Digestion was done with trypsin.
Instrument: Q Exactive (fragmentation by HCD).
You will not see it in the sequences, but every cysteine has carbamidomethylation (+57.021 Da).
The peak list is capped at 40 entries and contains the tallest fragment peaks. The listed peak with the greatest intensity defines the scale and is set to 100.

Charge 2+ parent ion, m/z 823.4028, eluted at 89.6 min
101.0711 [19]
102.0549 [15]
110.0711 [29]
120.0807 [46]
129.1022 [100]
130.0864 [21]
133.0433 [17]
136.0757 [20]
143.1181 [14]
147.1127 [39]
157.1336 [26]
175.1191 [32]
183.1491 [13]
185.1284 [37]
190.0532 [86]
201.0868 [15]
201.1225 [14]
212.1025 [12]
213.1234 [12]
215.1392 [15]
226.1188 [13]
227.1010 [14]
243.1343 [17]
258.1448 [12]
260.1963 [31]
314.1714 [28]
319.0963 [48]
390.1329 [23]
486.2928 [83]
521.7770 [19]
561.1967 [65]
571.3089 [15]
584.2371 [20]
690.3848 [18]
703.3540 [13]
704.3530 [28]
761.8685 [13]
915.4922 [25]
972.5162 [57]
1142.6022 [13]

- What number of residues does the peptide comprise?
  15 residues.

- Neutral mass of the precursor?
  1644.791 Da, which is the difference m/z − 1.00728 multiplied by 2.

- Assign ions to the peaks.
  147.1127 = y1+ +K, 260.1963 = y2+ +L, 486.2928 = y4+ +PE, 690.3848 = y6+ +GF, 915.4922 = y8+ +PQ, 972.5162 = y9+ +G, 190.0532 = b1+ +(ac)-M(ox), 319.0963 = b2+ +E, 390.1329 = b3+ +A, 561.1967 = b5+ +NG, 129.1022 = y1-H2O+, 130.0864 = y1-NH3+, 201.0868 = internal-EA, 215.1392 = internal-EL-CO, 226.1188 = internal-PQ, 227.1010 = internal-PE, 243.1343 = internal-EL, 101.0711 = imm(Q), 102.0549 = imm(E), 120.0807 = imm(F)

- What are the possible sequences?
  (ac)-M(ox)EANGLGPQGFPELK, probability 0.99

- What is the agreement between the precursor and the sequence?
  The calculated m/z equals 823.3982; accordingly, the error equals +5.6 ppm.

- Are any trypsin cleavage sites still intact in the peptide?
  No site was missed.